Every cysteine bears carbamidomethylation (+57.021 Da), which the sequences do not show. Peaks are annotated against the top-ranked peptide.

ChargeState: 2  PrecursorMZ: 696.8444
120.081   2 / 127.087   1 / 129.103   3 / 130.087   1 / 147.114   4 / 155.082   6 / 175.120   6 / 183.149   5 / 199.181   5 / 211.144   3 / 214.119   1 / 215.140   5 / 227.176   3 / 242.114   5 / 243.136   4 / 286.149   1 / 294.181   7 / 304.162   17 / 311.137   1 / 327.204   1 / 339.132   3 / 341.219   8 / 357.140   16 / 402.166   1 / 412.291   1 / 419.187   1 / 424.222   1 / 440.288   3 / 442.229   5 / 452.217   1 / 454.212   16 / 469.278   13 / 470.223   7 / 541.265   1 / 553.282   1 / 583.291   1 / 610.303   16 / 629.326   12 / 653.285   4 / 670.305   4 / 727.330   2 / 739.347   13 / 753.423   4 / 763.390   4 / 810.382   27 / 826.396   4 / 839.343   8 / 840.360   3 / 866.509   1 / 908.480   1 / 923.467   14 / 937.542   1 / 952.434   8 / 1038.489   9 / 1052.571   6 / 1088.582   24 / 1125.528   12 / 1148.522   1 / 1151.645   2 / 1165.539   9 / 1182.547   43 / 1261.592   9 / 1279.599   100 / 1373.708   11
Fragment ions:
- 120.08: imm F
- 127.09: internal PG-CO
- 129.10: y1-H2O
- 130.09: y1-NH3
- 147.11: y1
- 155.08: internal PG
- 183.15: a2
- 211.14: b2
- 242.11: internal PGS
- 294.18: y2
- 357.14: internal PGSD
- 442.23: a5
- 452.22: b5-H2O
- 454.21: y3
- 470.22: b5
- 541.27: internal PGSDLA
- 553.28: y4
- 610.30: y5
- 739.35: y6
- 810.38: y7
- 923.47: y8
- 1038.49: y9
- 1125.53: y10
- 1182.55: y11
- 1261.59: y12-H2O
- 1279.60: y12
Peptide call: IPGSDLAEGVCFK, probability 99%
PTMs: only the fixed ones
Formula: C61H97N15O20S
Protein match: Zinc finger CCHC domain-containing protein 9-like (LOC113507649, A0A7E5X0Y8)
Position in protein: 313-325
Measured neutral mass: 1391.674 Da
Residues the ladder does not order: none

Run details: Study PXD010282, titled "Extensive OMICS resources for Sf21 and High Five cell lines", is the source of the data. The study's record names Spodoptera frugiperda and Trichoplusia ni. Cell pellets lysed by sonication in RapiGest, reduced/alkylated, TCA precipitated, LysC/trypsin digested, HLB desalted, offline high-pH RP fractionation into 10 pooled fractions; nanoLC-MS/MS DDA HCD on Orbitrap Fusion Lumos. The sample: strain: High Five; material: cells; extract: tryptic peptides, high pH reversed-phase prefractionated; method: MaxQuant Andromeda peak list, HCD FTMS. The digesting enzyme was trypsin. The software merged each recognised isotope cluster into one peak at charge 1.